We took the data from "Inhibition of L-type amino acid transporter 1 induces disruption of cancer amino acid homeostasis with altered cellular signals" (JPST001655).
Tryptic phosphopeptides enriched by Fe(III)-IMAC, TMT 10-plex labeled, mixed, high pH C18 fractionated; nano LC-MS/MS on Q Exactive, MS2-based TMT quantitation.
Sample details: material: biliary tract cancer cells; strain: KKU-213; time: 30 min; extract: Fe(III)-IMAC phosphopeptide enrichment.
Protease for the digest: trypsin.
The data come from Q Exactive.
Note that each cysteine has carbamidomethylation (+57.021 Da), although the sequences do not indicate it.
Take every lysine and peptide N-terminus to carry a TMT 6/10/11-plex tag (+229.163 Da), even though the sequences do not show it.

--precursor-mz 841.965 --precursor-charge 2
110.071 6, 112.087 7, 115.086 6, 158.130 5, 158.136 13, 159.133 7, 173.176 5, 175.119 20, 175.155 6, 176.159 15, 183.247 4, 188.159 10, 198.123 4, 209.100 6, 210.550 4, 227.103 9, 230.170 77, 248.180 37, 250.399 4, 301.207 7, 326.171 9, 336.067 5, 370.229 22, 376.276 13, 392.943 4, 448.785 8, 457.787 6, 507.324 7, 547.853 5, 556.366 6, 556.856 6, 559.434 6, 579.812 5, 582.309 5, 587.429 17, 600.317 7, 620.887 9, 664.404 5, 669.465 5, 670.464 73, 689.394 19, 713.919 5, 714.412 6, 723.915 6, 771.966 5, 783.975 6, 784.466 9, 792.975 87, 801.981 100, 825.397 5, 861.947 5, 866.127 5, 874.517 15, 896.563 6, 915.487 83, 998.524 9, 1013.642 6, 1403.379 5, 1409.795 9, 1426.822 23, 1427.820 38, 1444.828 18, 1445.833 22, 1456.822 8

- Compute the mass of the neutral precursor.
  1681.915 Da, the result of (m/z minus 1.00728) times 2.

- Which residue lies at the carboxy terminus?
  It is arginine (R).

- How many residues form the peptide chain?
  The peptide is 10 residues long.

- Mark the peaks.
  112.087	R-NH3 immonium
175.119	y1
230.170	cleaved tag
326.171	int(PEV)
547.853	b6-H3PO4^2+
559.434	a1
587.429	b1
670.464	b2-H3PO4
689.394	y6
792.975	precursor-H3PO4^2+
896.563	b4-H3PO4
915.487	y8
998.524	y9-H3PO4

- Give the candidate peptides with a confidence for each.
  KT(+79.97)PEVVQSTR
Certainty: fairly high
Next best: KT(+79.97)M(+15.99)TYQK, very low
The fragments do not clearly separate these candidates.

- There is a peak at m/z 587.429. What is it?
  The peak at m/z 587.429 is b1: the first residue (K), charge 1+.

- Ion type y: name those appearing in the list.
  y1, y6 and y8.

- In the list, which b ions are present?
  b1.

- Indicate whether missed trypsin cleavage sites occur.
  Total missed: 1 (after K1).